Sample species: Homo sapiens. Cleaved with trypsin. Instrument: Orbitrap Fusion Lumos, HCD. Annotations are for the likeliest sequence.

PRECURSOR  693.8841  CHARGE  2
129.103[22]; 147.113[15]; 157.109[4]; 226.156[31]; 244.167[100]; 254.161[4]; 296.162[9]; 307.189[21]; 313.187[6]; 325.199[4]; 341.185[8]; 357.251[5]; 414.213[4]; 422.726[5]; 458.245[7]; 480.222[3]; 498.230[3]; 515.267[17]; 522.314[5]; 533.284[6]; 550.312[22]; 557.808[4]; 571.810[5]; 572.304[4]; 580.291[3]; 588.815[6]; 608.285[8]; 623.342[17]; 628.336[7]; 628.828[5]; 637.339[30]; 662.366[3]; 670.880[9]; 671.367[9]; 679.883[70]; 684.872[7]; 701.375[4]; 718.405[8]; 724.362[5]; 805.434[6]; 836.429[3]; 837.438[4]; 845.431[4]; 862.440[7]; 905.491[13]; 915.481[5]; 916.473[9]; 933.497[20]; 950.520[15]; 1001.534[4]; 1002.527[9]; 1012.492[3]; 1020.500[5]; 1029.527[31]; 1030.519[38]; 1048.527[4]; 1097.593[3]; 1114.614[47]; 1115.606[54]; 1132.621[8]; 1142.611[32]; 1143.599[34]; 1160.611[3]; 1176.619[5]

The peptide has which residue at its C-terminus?
Lysine (K).

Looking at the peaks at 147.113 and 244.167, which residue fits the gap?
They sit 97.054 apart, and that matches proline (P) (residue mass 97.053).

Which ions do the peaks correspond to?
{"129.103": "y1-H2O", "147.113": "y1", "226.156": "y2-H2O", "244.167": "y2", "254.161": "b2", "307.189": "b3-H2O", "325.199": "b3", "357.251": "y3", "422.726": "b9-H2O^2+", "458.245": "b10-H2O^2+", "522.314": "a5", "533.284": "b5-NH3", "550.312": "b5", "572.304": "b12^2+", "684.872": "precursor-H2O^2+", "701.375": "b7-NH3", "718.405": "b7", "805.434": "b8", "837.438": "y9", "845.431": "b9-NH3", "915.481": "b10-H2O", "916.473": "b10-NH3", "933.497": "b10", "1012.492": "b11-H2O", "1030.519": "b11", "1115.606": "y12-H2O", "1143.599": "b12"}

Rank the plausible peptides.
  RPAPQPASGAN[Ammonia-loss]IPK (very likely)

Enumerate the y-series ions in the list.
y1, y2, y3 and y9.

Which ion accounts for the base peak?
Peak at m/z 244.167, assigned y2: the last 2 residues (PK), charge 1+.

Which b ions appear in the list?
b2, b3, b5, b7, b8, b10, b11 and b12.